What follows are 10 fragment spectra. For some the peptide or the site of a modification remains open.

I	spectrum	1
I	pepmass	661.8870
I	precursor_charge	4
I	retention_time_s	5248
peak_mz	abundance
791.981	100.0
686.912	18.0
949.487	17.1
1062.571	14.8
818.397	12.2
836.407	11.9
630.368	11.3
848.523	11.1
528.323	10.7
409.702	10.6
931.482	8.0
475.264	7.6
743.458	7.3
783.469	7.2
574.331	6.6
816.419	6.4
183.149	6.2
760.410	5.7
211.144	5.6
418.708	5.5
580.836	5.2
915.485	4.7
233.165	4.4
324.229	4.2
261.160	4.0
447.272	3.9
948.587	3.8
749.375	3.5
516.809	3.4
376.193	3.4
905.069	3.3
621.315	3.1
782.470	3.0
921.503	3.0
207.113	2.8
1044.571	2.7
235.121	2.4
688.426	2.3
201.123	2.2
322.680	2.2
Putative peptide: HPVLC(pam)QSLLPILVQHITGPVRPR
Match probability: 90%
Source protein: Myb-binding protein 1A (MYBBP1A, Q9BQG0); Protein positions: 1005-1027; Observed mass: 2643.519 Da
Identified fragments: y7 at 782.470; y9²⁺ at 516.809; y10²⁺ at 580.836; y11²⁺ at 630.368; y12²⁺ at 686.912; y13²⁺ at 743.458; y14²⁺ at 791.981; y14³⁺ at 528.323; y15²⁺ at 848.523; y16²⁺ at 905.069; y17²⁺ at 948.587; b2 at 235.121; b4 at 447.272; b5 at 621.315; b6 at 749.375; b7 at 836.407; b7²⁺ at 418.708; b8 at 949.487; b9 at 1062.571; y14-NH3²⁺ at 783.469; b7-H2O at 818.397; b7-H2O²⁺ at 409.702; b8-H2O at 931.482; b9-H2O at 1044.571; a8 at 921.503; int LP-CO at 183.149; int SL at 201.123; int LP at 211.144; int LLP at 324.229

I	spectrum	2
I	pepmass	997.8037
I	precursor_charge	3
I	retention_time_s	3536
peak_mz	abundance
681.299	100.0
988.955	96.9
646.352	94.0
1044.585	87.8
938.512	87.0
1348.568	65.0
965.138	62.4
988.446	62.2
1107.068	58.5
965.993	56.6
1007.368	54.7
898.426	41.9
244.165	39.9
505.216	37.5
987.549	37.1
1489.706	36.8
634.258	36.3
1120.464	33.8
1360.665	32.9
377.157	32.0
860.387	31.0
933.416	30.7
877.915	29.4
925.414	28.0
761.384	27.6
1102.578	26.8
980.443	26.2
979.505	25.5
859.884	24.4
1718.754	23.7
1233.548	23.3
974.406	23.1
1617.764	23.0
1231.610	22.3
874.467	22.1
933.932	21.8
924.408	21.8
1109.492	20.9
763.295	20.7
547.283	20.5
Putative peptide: unidentified
Observed mass: 2990.389 Da

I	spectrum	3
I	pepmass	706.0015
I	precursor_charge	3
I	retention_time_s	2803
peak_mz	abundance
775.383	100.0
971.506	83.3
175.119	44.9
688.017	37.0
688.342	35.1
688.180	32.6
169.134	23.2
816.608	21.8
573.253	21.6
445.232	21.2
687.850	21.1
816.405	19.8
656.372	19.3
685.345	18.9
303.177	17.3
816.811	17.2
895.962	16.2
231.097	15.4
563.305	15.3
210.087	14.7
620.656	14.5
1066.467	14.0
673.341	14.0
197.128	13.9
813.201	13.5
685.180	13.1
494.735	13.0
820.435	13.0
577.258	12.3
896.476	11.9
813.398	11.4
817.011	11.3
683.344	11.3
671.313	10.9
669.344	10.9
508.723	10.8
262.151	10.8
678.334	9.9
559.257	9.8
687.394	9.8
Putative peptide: ASS(ph)PIKQSHEPVPDTSVEK
Match probability: 60%
Other candidates: AS(ph)SPIKQSHEPVPDTSVEK, 20%
Observed mass: 2114.983 Da
Identified fragments, taking the likeliest candidate: y5 at 563.305; y6 at 678.334; y7 at 775.383; y9 at 971.506; y16²⁺ at 895.962; b10²⁺ at 573.253; b12²⁺ at 671.313; y4-NH3 at 445.232; prec-H3PO4³⁺ at 673.341

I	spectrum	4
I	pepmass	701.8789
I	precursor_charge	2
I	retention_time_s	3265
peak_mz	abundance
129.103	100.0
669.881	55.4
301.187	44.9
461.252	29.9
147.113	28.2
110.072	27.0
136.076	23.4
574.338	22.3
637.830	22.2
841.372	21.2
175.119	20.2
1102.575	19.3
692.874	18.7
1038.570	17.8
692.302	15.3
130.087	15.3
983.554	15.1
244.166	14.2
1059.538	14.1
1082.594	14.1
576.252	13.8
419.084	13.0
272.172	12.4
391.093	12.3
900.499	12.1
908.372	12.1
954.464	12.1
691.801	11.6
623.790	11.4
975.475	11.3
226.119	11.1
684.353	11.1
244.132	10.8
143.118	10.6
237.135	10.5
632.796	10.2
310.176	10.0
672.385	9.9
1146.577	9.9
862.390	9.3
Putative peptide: KQM(ox)VIDVLHPGK with a sodium ion in place of a proton (+21.982 Da); the site is not settled
Match probability: 40%
Observed mass: 1401.743 Da
Identified fragments: y1 at 147.113; y3 at 301.187; y8 at 900.499; y10 at 1146.577; y11²⁺ at 637.830; b9 at 1102.575; y1-H2O at 129.103; y1-NH3 at 130.087; y10-CH4SO at 1082.594; b9-CH4SO at 1038.570; prec-CH4SO²⁺ at 669.881; prec-H2O²⁺ at 692.874; Imm-H at 110.072

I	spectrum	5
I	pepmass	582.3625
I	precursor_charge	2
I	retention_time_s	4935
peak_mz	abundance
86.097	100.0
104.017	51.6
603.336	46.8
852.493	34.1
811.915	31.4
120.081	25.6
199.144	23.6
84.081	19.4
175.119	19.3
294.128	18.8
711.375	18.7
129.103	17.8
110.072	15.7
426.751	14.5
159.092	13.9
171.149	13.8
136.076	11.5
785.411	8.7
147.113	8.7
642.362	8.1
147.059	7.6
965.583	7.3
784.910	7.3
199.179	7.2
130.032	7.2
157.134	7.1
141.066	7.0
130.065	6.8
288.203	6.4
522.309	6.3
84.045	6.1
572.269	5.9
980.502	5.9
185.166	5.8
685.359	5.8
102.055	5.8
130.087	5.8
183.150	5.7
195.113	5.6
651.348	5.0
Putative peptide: VVLPIE(cam)APIR
Match probability: 70%
Observed mass: 1162.710 Da
Identified fragments: y1 at 175.119; y2 at 288.203; y5 at 642.362; y7 at 852.493; y7²⁺ at 426.751; y8 at 965.583; b2 at 199.144; a2 at 171.149; Imm-L/I at 86.097

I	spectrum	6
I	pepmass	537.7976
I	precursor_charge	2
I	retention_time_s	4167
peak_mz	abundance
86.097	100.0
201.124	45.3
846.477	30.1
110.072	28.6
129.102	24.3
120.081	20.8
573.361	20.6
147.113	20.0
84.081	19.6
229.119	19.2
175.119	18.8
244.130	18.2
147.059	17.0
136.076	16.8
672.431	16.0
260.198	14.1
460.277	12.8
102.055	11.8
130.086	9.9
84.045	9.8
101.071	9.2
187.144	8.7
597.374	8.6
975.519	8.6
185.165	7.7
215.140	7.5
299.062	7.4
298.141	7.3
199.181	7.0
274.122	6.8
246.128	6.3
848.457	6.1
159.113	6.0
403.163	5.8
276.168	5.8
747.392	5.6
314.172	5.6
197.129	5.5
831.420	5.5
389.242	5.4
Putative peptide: VEC(pam)VLAELK
Match probability: 90%
Source protein: Ribosomal biogenesis protein LAS1L (LAS1L, Q9Y4W2); Protein positions: 304-312; Observed mass: 1073.581 Da
Identified fragments: y1 at 147.113; y2 at 260.198; y3 at 389.242; y4 at 460.277; y5 at 573.361; y6 at 672.431; y7 at 846.477; y8 at 975.519; b2 at 229.119; b3 at 403.163; y1-H2O at 129.102; y1-NH3 at 130.086; a2 at 201.124; int C(pam)V-CO at 246.128; int C(pam)V at 274.122; int LAE at 314.172; Imm-E-H2O at 84.045; Imm-K-NH3 at 84.081; Imm-L/I at 86.097; Imm-E at 102.055

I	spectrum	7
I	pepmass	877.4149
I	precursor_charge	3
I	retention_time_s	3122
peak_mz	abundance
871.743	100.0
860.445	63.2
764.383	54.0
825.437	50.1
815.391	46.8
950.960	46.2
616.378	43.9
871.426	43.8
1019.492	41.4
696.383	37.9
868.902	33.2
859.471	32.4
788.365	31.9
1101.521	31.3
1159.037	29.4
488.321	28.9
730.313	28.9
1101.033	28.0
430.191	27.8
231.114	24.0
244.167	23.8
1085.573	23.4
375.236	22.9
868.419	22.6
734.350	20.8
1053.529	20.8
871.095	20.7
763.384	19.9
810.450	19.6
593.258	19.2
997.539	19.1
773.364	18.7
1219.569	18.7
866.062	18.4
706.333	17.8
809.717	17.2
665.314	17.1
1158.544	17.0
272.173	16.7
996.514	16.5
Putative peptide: ADKDYHFKVDNDENEH(cam)QLSLR
Match probability: 35%
Observed mass: 2629.223 Da
Identified fragments: y3 at 375.236; y4 at 488.321; y5 at 616.378; y6 at 810.450; y8 at 1053.529; y11²⁺ at 706.333; y15²⁺ at 950.960; y16²⁺ at 1019.492; y17²⁺ at 1101.033; y18²⁺ at 1158.544; y19³⁺ at 815.391; b4 at 430.191; b5 at 593.258; b6 at 730.313; b10 at 1219.569; y14-H2O²⁺ at 868.419; y14-NH3²⁺ at 868.902; prec-H2O³⁺ at 871.426; prec-NH3³⁺ at 871.743; y18²⁺ M+1 at 1159.037

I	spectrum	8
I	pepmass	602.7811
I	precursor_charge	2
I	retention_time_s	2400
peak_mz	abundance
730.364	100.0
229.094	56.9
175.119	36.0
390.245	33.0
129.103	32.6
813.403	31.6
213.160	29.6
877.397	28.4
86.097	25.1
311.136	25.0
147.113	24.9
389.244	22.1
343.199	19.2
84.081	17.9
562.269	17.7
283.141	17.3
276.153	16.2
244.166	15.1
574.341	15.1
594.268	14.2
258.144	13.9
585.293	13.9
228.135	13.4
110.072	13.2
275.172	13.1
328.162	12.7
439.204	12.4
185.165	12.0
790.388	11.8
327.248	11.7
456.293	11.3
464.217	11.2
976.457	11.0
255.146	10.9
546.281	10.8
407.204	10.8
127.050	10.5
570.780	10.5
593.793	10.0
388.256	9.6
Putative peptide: (cam)-NGVM(ox)PSHFSR
Match probability: 70%
Observed mass: 1203.548 Da
Identified fragments: y1 at 175.119; y4 at 546.281; y6 at 730.364; y7 at 877.397; y7²⁺ at 439.204; b2 at 229.094; b3 at 328.162; y7-CH4SO at 813.403; y7-CH4SO²⁺ at 407.204; b3-NH3 at 311.136; prec-CH4SO²⁺ at 570.780; prec-NH3²⁺ at 594.268; Imm-H at 110.072

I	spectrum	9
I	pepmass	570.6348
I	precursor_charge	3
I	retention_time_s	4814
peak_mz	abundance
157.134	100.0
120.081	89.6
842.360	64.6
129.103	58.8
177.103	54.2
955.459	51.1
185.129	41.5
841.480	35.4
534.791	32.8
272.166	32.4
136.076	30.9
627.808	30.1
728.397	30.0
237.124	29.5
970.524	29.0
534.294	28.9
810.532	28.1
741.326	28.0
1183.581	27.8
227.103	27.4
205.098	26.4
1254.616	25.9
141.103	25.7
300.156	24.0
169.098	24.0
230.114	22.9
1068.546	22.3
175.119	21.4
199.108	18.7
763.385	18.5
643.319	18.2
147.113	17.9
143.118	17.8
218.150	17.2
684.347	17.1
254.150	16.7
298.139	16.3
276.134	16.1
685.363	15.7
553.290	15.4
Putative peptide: ALSAIADLLTNEH(cam)ER
Match probability: 35%
Other candidates: ALSAIADLLTNE(cam)HER, 20%; ALSAIADLLTNEHE(cam)R, 15%
Observed mass: 1708.883 Da
Identified fragments, taking the likeliest candidate: y1 at 175.119; y5 at 741.326; y7 at 955.459; y8 at 1068.546; y9 at 1183.581; y10 at 1254.616; y10²⁺ at 627.808; y11²⁺ at 684.347; y13²⁺ at 763.385; b2 at 185.129; b3-H2O at 254.150; a2 at 157.134; int IAD at 300.156

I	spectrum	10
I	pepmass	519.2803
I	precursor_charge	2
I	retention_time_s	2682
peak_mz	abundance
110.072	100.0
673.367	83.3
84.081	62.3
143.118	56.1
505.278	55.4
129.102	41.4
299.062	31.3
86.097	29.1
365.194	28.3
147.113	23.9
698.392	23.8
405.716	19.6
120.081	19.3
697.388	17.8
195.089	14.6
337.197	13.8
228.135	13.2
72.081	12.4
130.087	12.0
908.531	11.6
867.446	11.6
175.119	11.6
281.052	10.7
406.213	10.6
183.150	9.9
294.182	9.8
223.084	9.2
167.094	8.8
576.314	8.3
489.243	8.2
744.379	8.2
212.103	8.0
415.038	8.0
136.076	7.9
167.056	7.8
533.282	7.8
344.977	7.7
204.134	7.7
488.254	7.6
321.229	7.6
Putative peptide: (cam)-IGHPAPNFK
Match probability: 85%
Source protein: Peroxiredoxin-1 (PRDX1, Q06830); Protein positions: 8-16; Observed mass: 1036.546 Da
Identified fragments: y1 at 147.113; y2 at 294.182; y4 at 505.278; y5 at 576.314; y6 at 673.367; y7²⁺ at 405.716; y8 at 867.446; b2 at 228.135; b3 at 365.194; b5 at 533.282; b7 at 744.379; y1-H2O at 129.102; y1-NH3 at 130.087; y4-NH3 at 488.254; a1 at 143.118; a3 at 337.197; int GH-CO at 167.094; int GH at 195.089; int PN at 212.103; Imm-K-NH3 at 84.081; Imm-L/I at 86.097; Imm-H at 110.072; Imm-F at 120.081

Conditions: Taxon: Homo sapiens. Sample details: material: anti-Flag immunoprecipitate from whole-cell lysate; extract: Flag affinity pull-down, SDS-PAGE gel bands. Enzyme: trypsin. Note that the data were acquired on Q Exactive HF with HCD fragmentation.